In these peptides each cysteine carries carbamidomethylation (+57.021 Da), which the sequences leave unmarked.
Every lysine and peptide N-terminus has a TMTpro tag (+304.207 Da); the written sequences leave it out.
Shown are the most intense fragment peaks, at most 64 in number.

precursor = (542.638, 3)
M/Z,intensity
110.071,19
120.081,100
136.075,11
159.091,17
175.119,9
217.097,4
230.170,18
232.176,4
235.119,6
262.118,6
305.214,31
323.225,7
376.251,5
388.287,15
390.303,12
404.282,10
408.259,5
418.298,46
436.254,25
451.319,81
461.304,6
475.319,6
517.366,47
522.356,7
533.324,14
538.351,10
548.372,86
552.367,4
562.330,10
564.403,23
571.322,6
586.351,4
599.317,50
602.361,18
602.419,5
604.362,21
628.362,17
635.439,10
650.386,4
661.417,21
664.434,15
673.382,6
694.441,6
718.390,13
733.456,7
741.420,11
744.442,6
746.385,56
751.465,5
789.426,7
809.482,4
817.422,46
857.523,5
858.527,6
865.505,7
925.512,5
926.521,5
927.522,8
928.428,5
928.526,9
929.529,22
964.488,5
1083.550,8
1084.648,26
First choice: MYFAFNPK
P(correct): 99%
Mods: only the fixed ones
Share of listed intensity explained: 48%
Backbone bonds with an ion: 7 of 7
Protein's organism: Mus musculus
Residues the ladder does not order: none
Marked peaks:
451.319 → y1
548.372 → y2
809.482 → y4
436.254 → b1
599.317 → b2
746.385 → b3
817.422 → b4
964.488 → b5
408.259 → a1
571.322 → a2
718.390 → a3
789.426 → a4
262.118 → internal-FN
120.081 → imm(F)
136.075 → imm(Y)
305.214 → whole tag

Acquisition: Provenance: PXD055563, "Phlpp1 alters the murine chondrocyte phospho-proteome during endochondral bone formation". The specimen is from Mus musculus. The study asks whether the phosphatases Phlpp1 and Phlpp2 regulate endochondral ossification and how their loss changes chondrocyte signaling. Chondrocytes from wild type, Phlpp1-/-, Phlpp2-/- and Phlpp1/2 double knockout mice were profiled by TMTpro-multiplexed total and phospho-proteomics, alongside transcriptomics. Sample conditions: material: chondrocytes; extract: total protein (unenriched); fraction: 01. Proteolysis was carried out with trypsin. Which instrument? Orbitrap Fusion Lumos.